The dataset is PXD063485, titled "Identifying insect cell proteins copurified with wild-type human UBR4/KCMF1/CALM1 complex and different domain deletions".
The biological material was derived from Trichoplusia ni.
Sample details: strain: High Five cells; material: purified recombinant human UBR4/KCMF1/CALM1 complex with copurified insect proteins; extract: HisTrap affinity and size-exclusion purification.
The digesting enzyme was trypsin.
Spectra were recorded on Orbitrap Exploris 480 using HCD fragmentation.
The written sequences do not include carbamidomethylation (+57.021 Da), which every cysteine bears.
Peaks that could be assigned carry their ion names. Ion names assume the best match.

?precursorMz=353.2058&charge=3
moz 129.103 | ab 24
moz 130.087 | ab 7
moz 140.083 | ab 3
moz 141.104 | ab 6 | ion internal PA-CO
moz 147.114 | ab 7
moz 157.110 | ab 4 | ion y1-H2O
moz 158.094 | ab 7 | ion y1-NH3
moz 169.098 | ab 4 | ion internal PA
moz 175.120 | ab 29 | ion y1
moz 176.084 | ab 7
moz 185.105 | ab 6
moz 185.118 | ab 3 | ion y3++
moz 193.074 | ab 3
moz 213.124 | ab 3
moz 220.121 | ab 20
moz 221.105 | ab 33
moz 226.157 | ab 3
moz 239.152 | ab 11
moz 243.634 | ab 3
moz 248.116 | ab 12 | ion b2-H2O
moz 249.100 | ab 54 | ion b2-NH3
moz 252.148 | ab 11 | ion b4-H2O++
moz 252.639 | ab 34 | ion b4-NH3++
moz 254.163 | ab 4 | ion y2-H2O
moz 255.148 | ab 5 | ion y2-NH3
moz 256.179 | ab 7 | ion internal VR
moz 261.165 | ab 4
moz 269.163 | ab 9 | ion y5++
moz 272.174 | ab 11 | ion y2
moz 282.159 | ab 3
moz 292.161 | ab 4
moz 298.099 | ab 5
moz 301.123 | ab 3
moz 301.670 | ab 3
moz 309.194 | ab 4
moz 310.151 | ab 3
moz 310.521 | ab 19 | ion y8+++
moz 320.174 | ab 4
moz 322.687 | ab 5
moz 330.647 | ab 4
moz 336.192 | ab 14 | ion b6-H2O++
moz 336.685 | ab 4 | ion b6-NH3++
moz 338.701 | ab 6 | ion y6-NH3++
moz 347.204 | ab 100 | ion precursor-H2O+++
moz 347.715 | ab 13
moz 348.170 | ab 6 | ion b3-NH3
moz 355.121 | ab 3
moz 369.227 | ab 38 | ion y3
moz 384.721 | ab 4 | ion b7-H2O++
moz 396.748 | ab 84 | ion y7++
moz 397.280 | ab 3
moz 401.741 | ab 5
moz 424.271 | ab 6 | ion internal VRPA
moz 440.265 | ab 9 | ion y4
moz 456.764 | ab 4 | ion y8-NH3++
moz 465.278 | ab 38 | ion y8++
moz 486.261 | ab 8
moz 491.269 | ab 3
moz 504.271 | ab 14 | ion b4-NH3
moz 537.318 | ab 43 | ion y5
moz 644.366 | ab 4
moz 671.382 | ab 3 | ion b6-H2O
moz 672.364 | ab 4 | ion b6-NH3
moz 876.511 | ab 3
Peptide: QHVRPAPPR
Confidence in the match: 0.99
Monoisotopic mass: 1056.5941 Da; Error: +1.4 ppm; Backbone bonds with an ion: 7 of 8; From protein: Ankyrin repeat domain-containing protein 17 isoform X1 (LOC113496677, A0A7E5VUF2); Position in protein: 2038-2046